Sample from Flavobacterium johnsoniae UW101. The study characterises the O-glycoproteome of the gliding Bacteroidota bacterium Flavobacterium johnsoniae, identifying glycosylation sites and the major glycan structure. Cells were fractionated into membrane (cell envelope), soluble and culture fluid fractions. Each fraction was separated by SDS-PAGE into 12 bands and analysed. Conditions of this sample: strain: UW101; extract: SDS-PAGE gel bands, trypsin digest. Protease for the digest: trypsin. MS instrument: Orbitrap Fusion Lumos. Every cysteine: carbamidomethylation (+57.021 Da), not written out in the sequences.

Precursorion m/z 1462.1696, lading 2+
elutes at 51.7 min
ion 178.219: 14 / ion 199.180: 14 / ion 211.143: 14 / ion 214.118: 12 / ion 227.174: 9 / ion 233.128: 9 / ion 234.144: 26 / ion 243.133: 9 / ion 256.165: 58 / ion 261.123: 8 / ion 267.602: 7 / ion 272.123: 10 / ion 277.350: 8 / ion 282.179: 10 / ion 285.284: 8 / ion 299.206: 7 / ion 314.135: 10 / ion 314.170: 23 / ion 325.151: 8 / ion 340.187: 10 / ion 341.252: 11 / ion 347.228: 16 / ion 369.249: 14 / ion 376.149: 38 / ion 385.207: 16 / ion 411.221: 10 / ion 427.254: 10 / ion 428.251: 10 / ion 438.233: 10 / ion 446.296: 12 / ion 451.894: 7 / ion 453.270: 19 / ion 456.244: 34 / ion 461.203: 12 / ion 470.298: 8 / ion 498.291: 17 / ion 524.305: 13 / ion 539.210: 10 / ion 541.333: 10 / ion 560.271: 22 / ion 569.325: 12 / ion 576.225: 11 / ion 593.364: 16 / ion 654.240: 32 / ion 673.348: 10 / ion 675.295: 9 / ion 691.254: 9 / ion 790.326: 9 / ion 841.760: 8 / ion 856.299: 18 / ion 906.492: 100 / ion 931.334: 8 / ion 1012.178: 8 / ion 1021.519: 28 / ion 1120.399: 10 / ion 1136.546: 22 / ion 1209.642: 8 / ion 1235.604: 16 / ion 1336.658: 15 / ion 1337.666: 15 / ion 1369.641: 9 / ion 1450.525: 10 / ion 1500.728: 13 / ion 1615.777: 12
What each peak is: 234.144 -> y2, 347.228 -> y3, 446.296 -> y4, 593.364 -> y5, 906.492 -> y8, 1021.519 -> y9, 1136.546 -> y10, 1235.604 -> y11, 1336.658 -> y12, 256.165 -> b3, 369.249 -> b4, 498.291 -> b5, 569.325 -> b6, 341.252 -> a4, 470.298 -> a5, 541.333 -> a6, 314.135 -> int(PSE), 314.170 -> int(LEA), 376.149 -> int(PYD), 411.221 -> int(LEAP), 427.254 -> int(ALLE), 461.203 -> int(EAPY), 539.210 -> int(PYDY), 560.271 -> int(PSEFV), 654.240 -> int(PYDYD), 1337.666 -> y12 iso1
Sequence: AALLEAPYDYDSDYTVDDPSEFVISK
Assignment confidence: firm, 99%
Mods: none
Molecular formula: C132H191N27O48
Cleavages seen: 13 of 25
Measured neutral mass: 2922.325 Da
Order not fixed by the main ion series: A1-L3, P7-Y14, P19-E21, S25-K26